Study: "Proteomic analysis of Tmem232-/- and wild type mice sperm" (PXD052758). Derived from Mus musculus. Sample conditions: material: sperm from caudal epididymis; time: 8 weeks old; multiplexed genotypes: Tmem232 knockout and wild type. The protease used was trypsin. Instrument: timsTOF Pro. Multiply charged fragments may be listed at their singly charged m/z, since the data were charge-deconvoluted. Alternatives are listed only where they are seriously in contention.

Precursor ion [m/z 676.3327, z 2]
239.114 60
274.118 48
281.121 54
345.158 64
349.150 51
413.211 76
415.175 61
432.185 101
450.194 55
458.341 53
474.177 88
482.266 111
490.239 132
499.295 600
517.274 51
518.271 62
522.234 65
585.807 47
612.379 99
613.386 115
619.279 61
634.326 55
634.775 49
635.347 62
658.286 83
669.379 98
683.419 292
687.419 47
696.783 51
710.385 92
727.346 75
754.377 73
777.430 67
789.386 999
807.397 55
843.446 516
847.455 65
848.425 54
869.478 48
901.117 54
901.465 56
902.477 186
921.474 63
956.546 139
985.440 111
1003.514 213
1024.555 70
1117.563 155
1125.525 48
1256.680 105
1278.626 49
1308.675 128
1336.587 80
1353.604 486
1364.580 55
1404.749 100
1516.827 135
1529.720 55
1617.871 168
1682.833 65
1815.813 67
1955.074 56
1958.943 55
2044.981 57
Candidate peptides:
1. SFNTLLGEEWR, high, 99%
Modified residues: none | Formula: C61H90N16O19 | Precursor error: -4.4 ppm | Bonds covered: 6 of 10 | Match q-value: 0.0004 | From protein: UPF0462 protein C4orf33 homolog (D3Ertd751e, Q8BGN2) | Protein positions: 175-185 | Observed mass: 1350.651 Da | Residues the ladder does not order: S1-F2, L6-G7, E9-R11
Identified fragments: 349.150: b3, 432.185: b4-H2O, 450.194: b4, 490.239: y3, 619.279: y4, 658.286: y5-H2O, 789.386: y6, 902.477: y7, 1003.514: y8, 1117.563: y9